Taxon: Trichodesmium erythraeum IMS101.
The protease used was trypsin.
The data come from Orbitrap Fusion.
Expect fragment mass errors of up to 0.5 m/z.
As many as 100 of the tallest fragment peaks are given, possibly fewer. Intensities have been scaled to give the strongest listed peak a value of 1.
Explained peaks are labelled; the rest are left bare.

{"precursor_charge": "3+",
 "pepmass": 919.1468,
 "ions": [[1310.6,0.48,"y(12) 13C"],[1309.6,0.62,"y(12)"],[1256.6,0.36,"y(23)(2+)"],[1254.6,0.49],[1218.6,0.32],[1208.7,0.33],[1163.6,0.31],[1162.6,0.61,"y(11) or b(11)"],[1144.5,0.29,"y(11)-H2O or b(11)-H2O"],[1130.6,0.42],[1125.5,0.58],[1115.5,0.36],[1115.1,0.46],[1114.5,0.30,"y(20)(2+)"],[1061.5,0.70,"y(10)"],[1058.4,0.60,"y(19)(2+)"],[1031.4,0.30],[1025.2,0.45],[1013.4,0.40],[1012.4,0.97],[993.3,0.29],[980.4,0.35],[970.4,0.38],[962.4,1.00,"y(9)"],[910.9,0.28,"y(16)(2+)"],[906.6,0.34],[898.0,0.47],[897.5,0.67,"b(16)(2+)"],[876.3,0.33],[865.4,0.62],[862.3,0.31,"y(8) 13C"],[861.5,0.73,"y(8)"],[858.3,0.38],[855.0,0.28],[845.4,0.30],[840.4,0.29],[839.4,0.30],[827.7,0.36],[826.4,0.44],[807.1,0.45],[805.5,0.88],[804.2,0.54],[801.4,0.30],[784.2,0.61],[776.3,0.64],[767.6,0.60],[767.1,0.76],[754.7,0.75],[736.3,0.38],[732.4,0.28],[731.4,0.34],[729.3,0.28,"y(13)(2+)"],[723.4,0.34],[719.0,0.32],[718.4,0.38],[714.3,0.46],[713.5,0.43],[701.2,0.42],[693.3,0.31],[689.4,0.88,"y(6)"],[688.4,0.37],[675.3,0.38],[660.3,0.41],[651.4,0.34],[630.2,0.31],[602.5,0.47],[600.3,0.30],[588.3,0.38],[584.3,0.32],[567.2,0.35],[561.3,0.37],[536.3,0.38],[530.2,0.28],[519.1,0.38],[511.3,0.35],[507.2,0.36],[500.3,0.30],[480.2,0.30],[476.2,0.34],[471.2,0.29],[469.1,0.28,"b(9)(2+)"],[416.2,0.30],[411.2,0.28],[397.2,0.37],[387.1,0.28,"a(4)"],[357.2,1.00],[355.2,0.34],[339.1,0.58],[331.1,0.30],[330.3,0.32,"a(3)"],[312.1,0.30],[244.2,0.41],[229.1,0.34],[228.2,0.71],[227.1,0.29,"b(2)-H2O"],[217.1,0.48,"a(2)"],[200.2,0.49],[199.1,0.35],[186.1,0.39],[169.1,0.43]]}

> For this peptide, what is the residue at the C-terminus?
Arginine, symbol R.

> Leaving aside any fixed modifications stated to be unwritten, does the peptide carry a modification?
The answer is no.

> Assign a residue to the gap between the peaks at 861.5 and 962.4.
The gap amounts to 100.9; the matching residue is threonine (T) at residue mass 101.0.

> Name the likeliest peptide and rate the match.
LMLGILASHPEHFFTVTGDSSLVQR (prob. 99%)

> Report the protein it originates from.
3-phosphoshikimate 1-carboxyvinyltransferase (aroA, Q10VA4), residues 126 to 150.

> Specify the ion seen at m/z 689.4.
You are looking at y(6) at m/z 689.4, which corresponds to the last 6 residues (SSLVQR), charge 1+.

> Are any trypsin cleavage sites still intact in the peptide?
No site was missed.